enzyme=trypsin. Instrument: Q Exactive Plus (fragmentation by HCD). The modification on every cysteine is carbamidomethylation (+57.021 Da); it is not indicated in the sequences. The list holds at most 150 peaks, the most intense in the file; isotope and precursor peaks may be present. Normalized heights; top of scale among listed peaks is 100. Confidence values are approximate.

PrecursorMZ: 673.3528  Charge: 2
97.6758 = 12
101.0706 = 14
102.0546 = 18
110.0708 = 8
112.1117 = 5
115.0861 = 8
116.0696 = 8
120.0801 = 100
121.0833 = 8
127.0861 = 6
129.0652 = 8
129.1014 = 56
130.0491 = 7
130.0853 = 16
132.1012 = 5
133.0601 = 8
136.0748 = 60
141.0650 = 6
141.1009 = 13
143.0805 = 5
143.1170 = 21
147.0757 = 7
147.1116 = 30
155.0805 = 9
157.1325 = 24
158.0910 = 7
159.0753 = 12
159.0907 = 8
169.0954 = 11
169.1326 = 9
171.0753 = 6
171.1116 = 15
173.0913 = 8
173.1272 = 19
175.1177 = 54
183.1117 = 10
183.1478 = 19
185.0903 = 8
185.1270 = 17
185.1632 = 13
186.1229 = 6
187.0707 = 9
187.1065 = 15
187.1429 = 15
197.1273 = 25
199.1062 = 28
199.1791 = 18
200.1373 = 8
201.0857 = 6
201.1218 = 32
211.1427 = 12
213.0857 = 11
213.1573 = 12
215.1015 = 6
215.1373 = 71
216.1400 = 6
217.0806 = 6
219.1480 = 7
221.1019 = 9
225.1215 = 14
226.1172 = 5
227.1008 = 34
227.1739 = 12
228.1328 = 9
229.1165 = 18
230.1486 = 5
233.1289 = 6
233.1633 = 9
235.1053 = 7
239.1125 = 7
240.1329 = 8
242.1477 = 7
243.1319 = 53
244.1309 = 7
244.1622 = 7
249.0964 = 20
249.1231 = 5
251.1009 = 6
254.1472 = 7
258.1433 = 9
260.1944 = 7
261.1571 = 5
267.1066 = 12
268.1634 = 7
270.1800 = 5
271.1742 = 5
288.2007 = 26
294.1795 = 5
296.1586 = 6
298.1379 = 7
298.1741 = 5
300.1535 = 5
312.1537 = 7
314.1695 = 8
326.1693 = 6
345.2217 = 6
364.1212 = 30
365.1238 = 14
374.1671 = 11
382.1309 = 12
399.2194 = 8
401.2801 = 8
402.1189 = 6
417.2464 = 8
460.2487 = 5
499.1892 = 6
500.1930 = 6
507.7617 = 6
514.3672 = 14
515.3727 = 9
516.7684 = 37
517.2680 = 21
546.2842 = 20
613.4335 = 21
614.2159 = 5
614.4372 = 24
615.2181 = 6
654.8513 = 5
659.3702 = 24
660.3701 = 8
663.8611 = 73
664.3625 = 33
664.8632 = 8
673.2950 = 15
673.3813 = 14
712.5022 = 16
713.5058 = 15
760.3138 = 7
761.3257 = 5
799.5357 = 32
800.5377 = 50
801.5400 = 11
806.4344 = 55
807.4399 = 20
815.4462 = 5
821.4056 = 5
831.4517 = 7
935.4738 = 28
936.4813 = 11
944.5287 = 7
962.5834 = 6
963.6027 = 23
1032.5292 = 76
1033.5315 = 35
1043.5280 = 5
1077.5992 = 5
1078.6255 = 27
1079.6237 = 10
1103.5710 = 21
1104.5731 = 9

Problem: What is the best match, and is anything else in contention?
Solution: ELAPEFLEELR
How sure: high, 99%

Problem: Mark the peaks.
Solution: 102.0546: a1 | 120.0801: Imm-F | 121.0833: Imm-F iso1 | 158.0910: y1-NH3 | 175.1177: y1 | 215.1373: a2 | 216.1400: a2 iso1 | 225.1215: b2-H2O | 243.1319: b2 | 271.1742: y2-NH3 | 288.2007: y2 | 296.1586: b3-H2O | 298.1379: internal-APE | 314.1695: b3 | 374.1671: internal-PEF | 417.2464: y3 | 507.7617: y8-H2O^2+ | 516.7684: y8^2+ | 517.2680: y8^2+ iso1 | 546.2842: y4 | 659.3702: y5 | 660.3701: y5 iso1 | 806.4344: y6 | 807.4399: y6 iso1 | 935.4738: y7 | 936.4813: y7 iso1 | 1032.5292: y8 | 1033.5315: y8 iso1 | 1103.5710: y9 | 1104.5731: y9 iso1

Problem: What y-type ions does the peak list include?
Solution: y1, y2, y3, y4, y5, y6, y7, y8 and y9.

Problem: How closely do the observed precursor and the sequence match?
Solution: Using the theoretical m/z of 673.3535, one obtains an error of -1.1 ppm.

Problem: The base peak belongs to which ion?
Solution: The peak at m/z 120.0801 belongs to Imm-F, i.e. the immonium ion of phenylalanine.

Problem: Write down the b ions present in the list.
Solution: b2 and b3.